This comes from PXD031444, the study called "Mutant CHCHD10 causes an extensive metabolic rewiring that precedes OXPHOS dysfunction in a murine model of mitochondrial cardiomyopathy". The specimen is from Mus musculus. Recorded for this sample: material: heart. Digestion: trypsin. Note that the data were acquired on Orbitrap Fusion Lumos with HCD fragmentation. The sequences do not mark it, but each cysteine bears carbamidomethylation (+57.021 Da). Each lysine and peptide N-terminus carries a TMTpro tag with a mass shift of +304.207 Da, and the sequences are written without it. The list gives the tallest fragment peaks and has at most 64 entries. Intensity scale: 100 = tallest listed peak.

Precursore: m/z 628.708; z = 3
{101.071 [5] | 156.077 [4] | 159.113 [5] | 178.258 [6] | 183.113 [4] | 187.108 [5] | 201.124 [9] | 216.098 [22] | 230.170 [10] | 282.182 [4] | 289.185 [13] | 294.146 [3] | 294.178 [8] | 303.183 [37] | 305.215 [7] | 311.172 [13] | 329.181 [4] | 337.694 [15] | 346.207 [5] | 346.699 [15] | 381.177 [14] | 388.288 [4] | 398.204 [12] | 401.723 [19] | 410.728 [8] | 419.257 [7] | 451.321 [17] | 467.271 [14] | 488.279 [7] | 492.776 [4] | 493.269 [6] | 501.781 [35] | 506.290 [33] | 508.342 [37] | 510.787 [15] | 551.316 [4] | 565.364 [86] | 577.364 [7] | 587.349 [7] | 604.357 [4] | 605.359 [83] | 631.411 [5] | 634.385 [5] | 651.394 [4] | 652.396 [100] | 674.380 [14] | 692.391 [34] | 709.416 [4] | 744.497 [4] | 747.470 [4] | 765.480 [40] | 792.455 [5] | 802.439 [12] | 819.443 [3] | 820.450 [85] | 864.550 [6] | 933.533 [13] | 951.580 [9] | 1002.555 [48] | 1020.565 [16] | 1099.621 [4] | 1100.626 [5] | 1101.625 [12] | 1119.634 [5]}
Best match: NSVSQISVLSGGK
Probability: 99%
Modifications: only the fixed ones | Share of listed intensity explained: 73% | Protein's organism: Mus musculus | Precursor neutral mass: 1883.102 Da | Order taken from the database: none
Annotation: {"451.321": "y1", "508.342": "y2", "565.364": "y3", "652.396": "y4", "765.480": "y5", "864.550": "y6", "951.580": "y7", "419.257": "b1", "506.290": "b2", "605.359": "b3", "692.391": "b4", "820.450": "b5", "933.533": "b6", "1020.565": "b7", "1119.634": "b8", "634.385": "y4-H2O", "747.470": "y5-H2O", "488.279": "b2-H2O", "587.349": "b3-H2O", "674.380": "b4-H2O", "802.439": "b5-H2O", "1002.555": "b7-H2O", "1101.625": "b8-H2O", "577.364": "a3", "792.455": "a5", "159.113": "SV-CO internal", "183.113": "IS-H2O internal", "187.108": "SV internal", "201.124": "IS internal", "216.098": "SQ internal", "311.172": "SQI-H2O internal", "329.181": "SQI internal", "101.071": "Q immonium", "305.215": "tag ion"}